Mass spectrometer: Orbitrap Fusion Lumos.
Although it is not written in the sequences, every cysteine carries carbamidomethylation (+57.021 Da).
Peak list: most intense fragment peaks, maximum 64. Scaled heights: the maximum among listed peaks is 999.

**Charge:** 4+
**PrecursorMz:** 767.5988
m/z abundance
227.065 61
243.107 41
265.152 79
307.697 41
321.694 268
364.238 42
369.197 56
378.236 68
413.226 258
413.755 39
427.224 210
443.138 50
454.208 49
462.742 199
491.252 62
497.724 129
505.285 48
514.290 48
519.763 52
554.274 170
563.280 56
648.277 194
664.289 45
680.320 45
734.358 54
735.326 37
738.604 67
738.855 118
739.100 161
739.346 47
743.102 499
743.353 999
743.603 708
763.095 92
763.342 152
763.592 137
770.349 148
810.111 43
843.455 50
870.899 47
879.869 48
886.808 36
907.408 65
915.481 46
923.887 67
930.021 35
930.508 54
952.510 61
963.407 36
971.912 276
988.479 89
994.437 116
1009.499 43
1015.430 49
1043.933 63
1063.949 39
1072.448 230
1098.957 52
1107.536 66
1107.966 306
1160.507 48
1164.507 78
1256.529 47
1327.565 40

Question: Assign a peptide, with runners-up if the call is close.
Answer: RRFS[Phospho]IIAGGSPSSSQEAFDSHGNTEHGR - firm, 99%

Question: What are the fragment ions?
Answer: b4-98^2 at 265.15, b5-98^2 at 321.69, y3 at 369.20, b6-98^2 at 378.24, b7-98^2 at 413.76, b6^2 at 427.22, y8^2 at 454.21, b7^2 at 462.74, b8^2 at 491.25, y9^2 at 497.72, b10-98^2 at 514.29, b9^2 at 519.76, b10-18^2 at 554.27, b10^2 at 563.28, y18^3 at 648.28, y12^2 at 664.29, precursor-98^4 at 743.10, precursor-98^4 isotope at 743.35, precursor-98^4 2nd isotope at 743.60, precursor-18^4 at 763.10, precursor-17^4 at 763.34, precursor-17^4 isotope at 763.59, y7 at 770.35, b16^2 at 870.90, y16^2 at 879.87, y8 at 907.41, y18-17^2 at 963.41, y18^2 at 971.91, b19-98^2 at 988.48, y9 at 994.44, y19^2 at 1015.43, y20^2 at 1043.93, y21^2 at 1072.45, y22-18^2 at 1098.96, b10-18 at 1107.54, y22^2 at 1107.97, y23^2 at 1164.51, y11 at 1256.53, y12 at 1327.57

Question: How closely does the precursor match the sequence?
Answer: A theoretical m/z of 767.5996 puts the error at -1.1 ppm.

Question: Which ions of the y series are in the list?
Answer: y3, y7, y8, y9, y11, y12, y16, y18, y19, y20, y21, y22 and y23.